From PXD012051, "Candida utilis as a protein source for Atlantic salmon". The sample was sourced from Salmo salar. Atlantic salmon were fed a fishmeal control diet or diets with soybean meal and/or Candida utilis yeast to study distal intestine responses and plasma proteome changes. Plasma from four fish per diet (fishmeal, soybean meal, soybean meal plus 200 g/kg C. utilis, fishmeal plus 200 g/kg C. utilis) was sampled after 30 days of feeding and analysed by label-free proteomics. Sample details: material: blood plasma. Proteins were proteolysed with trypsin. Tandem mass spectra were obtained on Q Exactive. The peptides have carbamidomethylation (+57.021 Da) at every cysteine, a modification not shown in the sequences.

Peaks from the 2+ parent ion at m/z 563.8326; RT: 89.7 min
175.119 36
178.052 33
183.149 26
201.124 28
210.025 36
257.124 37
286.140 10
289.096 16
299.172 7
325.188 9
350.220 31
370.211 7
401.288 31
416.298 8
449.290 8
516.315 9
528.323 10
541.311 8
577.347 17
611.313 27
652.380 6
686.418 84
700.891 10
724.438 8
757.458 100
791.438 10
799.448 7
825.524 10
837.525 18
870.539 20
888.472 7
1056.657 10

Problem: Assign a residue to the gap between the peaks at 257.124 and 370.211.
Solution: Difference 113.087, in line with leucine or isoleucine (L/I) (residue mass 113.084).

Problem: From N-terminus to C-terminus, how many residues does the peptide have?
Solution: Peptide length = 11 residues.

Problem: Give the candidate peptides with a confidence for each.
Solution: {"AANLAGLDILR": 0.99}

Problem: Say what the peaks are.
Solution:
175.119,y1
257.124,b3
286.140,internal-GLD
299.172,internal-ANL
370.211,b4
401.288,y3
516.315,y4
686.418,y6
757.458,y7
870.539,y8

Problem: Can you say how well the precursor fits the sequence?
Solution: The theoretical m/z is 563.8326, which gives an error of 0.0 ppm.